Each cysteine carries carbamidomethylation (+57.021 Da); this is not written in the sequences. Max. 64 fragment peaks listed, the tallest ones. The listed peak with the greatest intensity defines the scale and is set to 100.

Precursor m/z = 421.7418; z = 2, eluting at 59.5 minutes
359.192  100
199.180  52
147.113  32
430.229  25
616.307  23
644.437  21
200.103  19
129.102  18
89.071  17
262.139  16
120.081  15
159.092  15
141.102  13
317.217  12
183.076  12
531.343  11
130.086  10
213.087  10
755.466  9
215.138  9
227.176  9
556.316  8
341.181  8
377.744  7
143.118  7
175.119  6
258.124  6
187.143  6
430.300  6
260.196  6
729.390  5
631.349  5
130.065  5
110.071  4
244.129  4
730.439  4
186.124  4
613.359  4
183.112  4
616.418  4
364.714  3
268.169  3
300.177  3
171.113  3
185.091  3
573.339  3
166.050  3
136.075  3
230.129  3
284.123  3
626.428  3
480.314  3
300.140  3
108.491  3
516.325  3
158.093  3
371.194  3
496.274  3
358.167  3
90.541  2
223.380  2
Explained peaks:
- 147.113: y(1) +K
- 262.139: y(2) +D
- 359.192: y(3) +P
- 430.229: y(4) +A
- 616.307: y(5) +W
- 729.390: y(6) +L
- 227.176: b(2) +IL
- 129.102: y(1)-H2O
- 130.086: y(1)-NH3
- 244.129: y(2)-H2O
- 341.181: y(3)-H2O
- 199.180: a(2)
- 185.091: internal PD-CO
- 213.087: internal PD
- 230.129: internal WA-CO
- 258.124: internal WA
- 284.123: internal APD
- 159.092: immonium W
Interpretation: ILWAPDK
Assignment confidence: 0.99
Mods: none; Chemical formula: C41H63N9O10; Precursor error: -0.9 ppm; Taxon: Cupriavidus metallidurans; Precursor neutral mass: 841.469 Da; Order taken from the database: none

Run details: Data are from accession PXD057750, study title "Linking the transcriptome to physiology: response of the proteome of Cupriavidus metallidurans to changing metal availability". Species sampled: Cupriavidus metallidurans CH34. Sample conditions: medium: Tris-buffered mineral salt medium with sodium gluconate. Enzyme: trypsin. Instrument = Orbitrap Exploris 480; fragmentation = HCD.